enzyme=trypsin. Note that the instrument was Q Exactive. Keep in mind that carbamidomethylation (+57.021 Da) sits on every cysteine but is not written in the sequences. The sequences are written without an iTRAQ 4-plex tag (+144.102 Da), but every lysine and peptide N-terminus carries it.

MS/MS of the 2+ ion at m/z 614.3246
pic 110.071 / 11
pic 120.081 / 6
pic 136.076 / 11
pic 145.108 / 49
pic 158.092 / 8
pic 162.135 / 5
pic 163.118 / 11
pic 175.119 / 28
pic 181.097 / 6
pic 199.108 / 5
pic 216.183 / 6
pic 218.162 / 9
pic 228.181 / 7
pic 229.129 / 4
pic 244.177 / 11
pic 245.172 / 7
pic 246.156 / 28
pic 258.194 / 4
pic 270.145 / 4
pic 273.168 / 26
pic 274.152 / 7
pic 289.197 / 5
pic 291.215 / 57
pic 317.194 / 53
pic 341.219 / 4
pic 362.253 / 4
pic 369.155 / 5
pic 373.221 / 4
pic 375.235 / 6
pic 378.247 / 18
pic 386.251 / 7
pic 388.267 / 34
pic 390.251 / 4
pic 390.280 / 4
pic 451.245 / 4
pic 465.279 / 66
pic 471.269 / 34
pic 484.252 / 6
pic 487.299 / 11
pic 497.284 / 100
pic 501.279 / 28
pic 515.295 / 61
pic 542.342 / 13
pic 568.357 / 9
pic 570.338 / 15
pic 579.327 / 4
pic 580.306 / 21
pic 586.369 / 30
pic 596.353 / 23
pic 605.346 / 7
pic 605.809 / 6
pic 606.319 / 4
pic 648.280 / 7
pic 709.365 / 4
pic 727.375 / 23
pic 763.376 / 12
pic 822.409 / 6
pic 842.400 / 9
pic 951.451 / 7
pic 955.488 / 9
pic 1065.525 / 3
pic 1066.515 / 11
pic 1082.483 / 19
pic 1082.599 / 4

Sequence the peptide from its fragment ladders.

A precursor at m/z 614.3246 with charge 2+ means a neutral mass of 1226.635 Da.

From a start of water plus a proton (19.018), the y ions read from the C-terminal end:
y1 291.215: +272.197 = K(+144.10)
y2 378.247: +87.032 = S
y3 465.279: +87.032 = S
y4 580.306: +115.027 = possibly D
y5 727.375: +147.069 = F
y6 842.400: +115.025 = D
y7 955.488: +113.088 = L/I
Delta mass, final y ion to intact peptide (MH+): 272.15 = Q with the terminal +144.10

Beginning at a proton (1.007), read the b ions from the N-terminus:
b1 273.168: +272.161 = Q with the terminal +144.10
b2 386.251: +113.083 = L/I
b3 501.279: +115.028 = D
b5 763.376: +262.097 = a gap (could be D + F, or M + M, in either order)
Difference between MH+ less water and the last b ion: 446.26 = a gap that this step does not resolve

Reading, N- to C-terminus: QLDF{115.027}SSK (unresolved stretches are given as masses). Leu and Ile weigh the same, so both are written L.

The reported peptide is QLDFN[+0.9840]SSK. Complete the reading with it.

The gap of 115.027 is N[+0.9840], calculated 115.027.
Whole peptide: calculated 1226.639 Da, measured 1226.635.

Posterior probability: 99%
What each peak is: 120.08 [imm. F], 145.11 [cleaved tag], 245.17 [a1], 273.17 [b1], 291.22 [y1], 378.25 [y2], 386.25 [b2], 465.28 [y3], 484.25 [b3-NH3], 501.28 [b3], 580.31 [y4], 605.81 [precursor-NH3^2], 709.37 [y5-H2O], 727.38 [y5], 763.38 [b5], 842.40 [y6], 955.49 [y7]